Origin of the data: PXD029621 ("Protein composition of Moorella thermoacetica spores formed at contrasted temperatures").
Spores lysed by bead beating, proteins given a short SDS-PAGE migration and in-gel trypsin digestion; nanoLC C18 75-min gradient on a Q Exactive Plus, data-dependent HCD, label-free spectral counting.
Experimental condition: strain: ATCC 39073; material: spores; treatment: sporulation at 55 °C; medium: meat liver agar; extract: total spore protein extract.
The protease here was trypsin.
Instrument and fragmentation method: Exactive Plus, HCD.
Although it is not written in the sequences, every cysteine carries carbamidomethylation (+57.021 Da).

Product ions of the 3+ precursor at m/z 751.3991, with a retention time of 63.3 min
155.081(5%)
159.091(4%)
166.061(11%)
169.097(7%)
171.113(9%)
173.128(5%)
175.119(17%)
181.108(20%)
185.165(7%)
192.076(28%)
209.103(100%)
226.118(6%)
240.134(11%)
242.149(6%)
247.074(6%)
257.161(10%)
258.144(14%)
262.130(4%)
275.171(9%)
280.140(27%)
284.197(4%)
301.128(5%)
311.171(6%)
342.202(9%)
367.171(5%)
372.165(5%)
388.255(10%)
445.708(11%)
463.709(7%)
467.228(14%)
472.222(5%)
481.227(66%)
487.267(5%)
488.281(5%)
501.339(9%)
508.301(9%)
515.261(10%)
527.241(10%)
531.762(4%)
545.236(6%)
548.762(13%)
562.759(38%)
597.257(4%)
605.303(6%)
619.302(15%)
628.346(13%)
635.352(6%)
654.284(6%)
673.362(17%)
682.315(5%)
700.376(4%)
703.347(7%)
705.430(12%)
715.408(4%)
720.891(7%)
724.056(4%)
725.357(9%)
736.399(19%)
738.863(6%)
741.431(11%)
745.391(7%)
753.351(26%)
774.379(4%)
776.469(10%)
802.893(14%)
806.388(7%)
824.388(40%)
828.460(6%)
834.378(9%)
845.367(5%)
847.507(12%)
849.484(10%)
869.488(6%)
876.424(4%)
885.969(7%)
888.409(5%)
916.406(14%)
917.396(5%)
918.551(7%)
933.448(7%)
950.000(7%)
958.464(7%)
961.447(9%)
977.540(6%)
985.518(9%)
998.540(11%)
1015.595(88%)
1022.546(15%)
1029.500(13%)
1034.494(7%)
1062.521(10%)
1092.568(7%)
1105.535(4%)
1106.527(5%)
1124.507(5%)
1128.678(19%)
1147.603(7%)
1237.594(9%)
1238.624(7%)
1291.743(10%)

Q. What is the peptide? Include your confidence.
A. AHASTEGVAHYLPAAAGFLLQK
How sure: confident

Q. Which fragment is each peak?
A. y2 = 275.17 | y3 = 388.26 | y4 = 501.34 | y6 = 705.43 | y7 = 776.47 | y8 = 847.51 | y10 = 1015.60 | y10²⁺ = 508.30 | y11 = 1128.68 | y12 = 1291.74 | y16²⁺ = 828.46 | y20²⁺ = 1022.55 | b2 = 209.10 | b3 = 280.14 | b4 = 367.17 | b6 = 597.26 | b7 = 654.28 | b8 = 753.35 | b9 = 824.39 | b10 = 961.45 | b10²⁺ = 481.23 | b11 = 1124.51 | b11²⁺ = 562.76 | b12 = 1237.59 | b12²⁺ = 619.30 | b14²⁺ = 703.35 | b15²⁺ = 738.86 | b16²⁺ = 774.38 | b17²⁺ = 802.89 | b18²⁺ = 876.42 | y2-H2O = 257.16 | y2-NH3 = 258.14 | b3-H2O = 262.13 | b10-H2O²⁺ = 472.22 | a2 = 181.11 | a8 = 725.36 | a10 = 933.45 | parent-H2O³⁺ = 745.39 | internal PA = 169.10 | internal VA = 171.11 | internal PAA = 240.13 | internal LQ = 242.15 | internal HY = 301.13 | internal PAAA = 311.17 | internal AHY = 372.17 | internal PAAAGF = 515.26

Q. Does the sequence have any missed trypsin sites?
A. No site was missed.

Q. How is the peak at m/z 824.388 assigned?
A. m/z: 824.388 | Ion: b9 | Description: the first 9 residues (AHASTEGVA), charge 1+

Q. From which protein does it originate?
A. Phosphoglycerate kinase (pgk, Q2RLU1), residues 152 to 173; the same sequence is also encoded elsewhere (other genes: 1).

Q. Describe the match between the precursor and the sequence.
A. By calculation the m/z is 751.3989, which means an error of +0.2 ppm.